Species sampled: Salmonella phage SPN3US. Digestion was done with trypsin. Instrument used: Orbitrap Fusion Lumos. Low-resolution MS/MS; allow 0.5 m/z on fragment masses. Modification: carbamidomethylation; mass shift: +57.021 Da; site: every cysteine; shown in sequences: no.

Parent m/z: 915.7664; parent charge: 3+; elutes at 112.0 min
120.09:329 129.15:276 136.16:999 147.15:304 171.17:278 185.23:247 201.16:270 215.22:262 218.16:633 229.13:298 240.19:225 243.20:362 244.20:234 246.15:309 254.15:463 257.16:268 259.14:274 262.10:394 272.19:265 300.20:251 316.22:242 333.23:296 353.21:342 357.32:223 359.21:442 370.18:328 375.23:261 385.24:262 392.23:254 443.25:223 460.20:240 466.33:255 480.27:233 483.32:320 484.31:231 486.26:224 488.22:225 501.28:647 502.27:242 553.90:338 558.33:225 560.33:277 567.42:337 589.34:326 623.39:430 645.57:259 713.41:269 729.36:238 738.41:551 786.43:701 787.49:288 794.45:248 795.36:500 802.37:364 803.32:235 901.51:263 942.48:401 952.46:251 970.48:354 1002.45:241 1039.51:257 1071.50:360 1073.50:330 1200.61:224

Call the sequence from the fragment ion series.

The precursor sits at m/z 915.7664 with charge 3+, so the neutral mass is 2744.277 Da.

Start at 19.018 (water plus a proton) and follow the y series from the C-terminus:
y1 147.15: +128.13 = K/Q
y2 218.16: +71.01 = A
y3 333.23: +115.07 = D
y4 480.27: +147.04 = F
y? 623.39: +143.12 = a gap of unknown composition
y? 738.41: +115.02 = D
y? 795.36: +56.95 = G
y? 942.48: +147.12 = F
y? 1071.50: +129.02 = E
y? 1200.61: +129.11 = E
Step from the last y ion to MH+: 1544.67 = a gap of unknown composition

We read the b series from the N-terminus, starting from a proton (1.007):
b2 257.16: +256.15 = maybe K/Q + K/Q
b3 370.18: +113.02 = L/I
b4 483.32: +113.14 = L/I
b6 713.41: +230.09 = maybe D + D, or E + T, or M + V; order not shown
b8 970.48: +257.07 = maybe A + W, or C(+57.02) + P, or E + K/Q, or R + T; order not shown

Between the cleavages of b 970.48 and y 1200.61, by the precursor mass: 575.20 = a gap of unknown composition

Reading, N- to C-terminus: [gap 256.15]LL[gap 230.09][gap 257.07][gap 575.20]EEFGD[gap 143.12]FDA(K/Q) (unresolved stretches are given as masses). Any L could be I.

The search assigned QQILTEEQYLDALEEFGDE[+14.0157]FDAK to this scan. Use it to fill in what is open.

256.15 = QQ (calculated 256.117)
230.09 = TE (calculated 230.090)
257.07 = EQ (calculated 257.101)
575.20 = YLDAL (calculated 575.296)
143.12 = E[+14.0157] (calculated 143.058)
The peptide's calculated mass is 2744.270 Da.

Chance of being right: 0.85
Ion assignments: imm(F) 120.09, y1-H2O or b2^2 129.15, imm(Y) 136.16, y1 147.15, y2-NH3 201.16, y2 218.16, a2 229.13, b2 257.16, y3-NH3 316.22, y3 333.23, b3-NH3 353.21, b3 370.18, b4-NH3 466.33, y4 480.27, b4 483.32, y5 623.39, b6 713.41, y6 738.41, y7 795.36, y8 942.48, y16^2 or b8-H2O 952.46, b8 970.48, y9 1071.50, y10 1200.61